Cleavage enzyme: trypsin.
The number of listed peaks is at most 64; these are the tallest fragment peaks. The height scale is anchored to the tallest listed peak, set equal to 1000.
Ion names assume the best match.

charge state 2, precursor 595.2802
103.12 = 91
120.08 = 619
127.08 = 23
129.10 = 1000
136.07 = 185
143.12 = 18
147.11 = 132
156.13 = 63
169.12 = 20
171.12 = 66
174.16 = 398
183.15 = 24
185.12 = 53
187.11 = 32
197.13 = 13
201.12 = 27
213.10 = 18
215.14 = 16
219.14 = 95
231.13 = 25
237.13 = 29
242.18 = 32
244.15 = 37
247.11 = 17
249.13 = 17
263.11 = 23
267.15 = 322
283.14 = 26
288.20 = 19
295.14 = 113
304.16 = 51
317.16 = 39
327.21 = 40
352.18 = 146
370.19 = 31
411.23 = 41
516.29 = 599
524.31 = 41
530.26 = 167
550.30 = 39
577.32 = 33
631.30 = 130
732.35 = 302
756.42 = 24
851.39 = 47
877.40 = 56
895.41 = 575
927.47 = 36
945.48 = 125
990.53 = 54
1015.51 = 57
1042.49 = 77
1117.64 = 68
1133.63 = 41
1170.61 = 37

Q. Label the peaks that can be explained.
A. 304.16 y2 +ER, 530.26 y4 +PE, 631.30 y5 +T, 732.35 y6 +T, 895.41 y7 +Y, 1042.49 y8 +F, 295.14 b2 +FF, 877.40 y7-18, 267.15 a2, 120.08 Imm-F, 136.07 Imm-Y

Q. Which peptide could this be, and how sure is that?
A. FFYTTPEER (prob. 0.99)

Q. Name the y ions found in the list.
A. y2, y4, y5, y6, y7 and y8.

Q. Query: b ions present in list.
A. b2.

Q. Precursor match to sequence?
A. Calculated m/z: 595.2798; error: +0.6 ppm.